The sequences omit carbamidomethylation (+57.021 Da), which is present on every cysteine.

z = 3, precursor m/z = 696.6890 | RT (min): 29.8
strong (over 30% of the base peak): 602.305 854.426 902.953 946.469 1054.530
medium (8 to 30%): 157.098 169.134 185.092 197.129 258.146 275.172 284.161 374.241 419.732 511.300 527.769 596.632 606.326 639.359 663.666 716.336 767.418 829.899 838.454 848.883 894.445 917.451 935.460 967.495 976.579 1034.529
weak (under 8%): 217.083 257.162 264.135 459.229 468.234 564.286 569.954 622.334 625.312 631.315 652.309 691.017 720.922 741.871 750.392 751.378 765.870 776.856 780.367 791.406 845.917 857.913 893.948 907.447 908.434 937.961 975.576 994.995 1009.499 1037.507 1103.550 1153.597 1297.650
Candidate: VPSPPQGQGSVSEAQQHVQK
Assignment confidence: 99%
Mass error: +2.7 ppm | Matched intensity: 84% | Backbone bonds with an ion: 15 of 19 | From protein: NADH dehydrogenase [ubiquinone] flavoprotein 3, mitochondrial (Ndufv3, G3HLE5) | Position in protein: 127-146 | Protein's organism: Cricetulus griseus | Residues whose order the peaks leave open: P5-Q6, G7-Q8, G9-S10, Q19-K20
Interpreted peaks: 157.098 is int PS-CO | 169.134 is a2 | 185.092 is int PS | 197.129 is b2 | 217.083 is int SE | 257.162 is y2-H2O | 258.146 is y2-NH3 | 275.172 is y2 | 284.161 is b3 | 374.241 is y3 | 419.732 is y7++ | 511.300 is y4 | 527.769 is y9++ | 602.305 is y17+++ | 606.326 is b6 | 622.334 is y5-NH3 | 631.315 is y18+++ | 639.359 is y5 | 663.666 is y19+++ | 691.017 is parent-NH3+++ | 741.871 is y14++ | 750.392 is y6-NH3 | 767.418 is y6 | 791.406 is b8 | 838.454 is y7 | 845.917 is y16-NH3++ | 854.426 is y16++ | 857.913 is b17++ | 893.948 is y17-H2O++ | 894.445 is y17-NH3++ | 902.953 is y17++ | 907.447 is b18++ | 917.451 is b10-H2O | 935.460 is b10 | 937.961 is y18-NH3++ | 946.469 is y18++ | 967.495 is y8 | 994.995 is y19++ | 1034.529 is b11 | 1037.507 is y9-NH3 | 1054.530 is y9 | 1103.550 is b12-H2O | 1153.597 is y10 | 1297.650 is y12

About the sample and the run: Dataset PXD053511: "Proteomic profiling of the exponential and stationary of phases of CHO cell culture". Sample from Cricetulus griseus. Cells treated briefly with cycloheximide, pelleted, RIPA lysis with sonication, semi-automated SP3 tryptic digestion; nano-LC C18 (50 cm PepMap) 140 min gradient, Orbitrap Eclipse positive-mode DDA with HCD, Orbitrap MS2. The sample: strain: CHO-K1GS (non-antibody producing); material: cell pellet; medium: CD FortiCHO with 4 mM L-glutamine; treatment: cycloheximide before harvest; dose: 100 µg/ml for 5 min; time: 96 h (exponential phase). Protease used: trypsin. Instrument: Orbitrap Eclipse, HCD.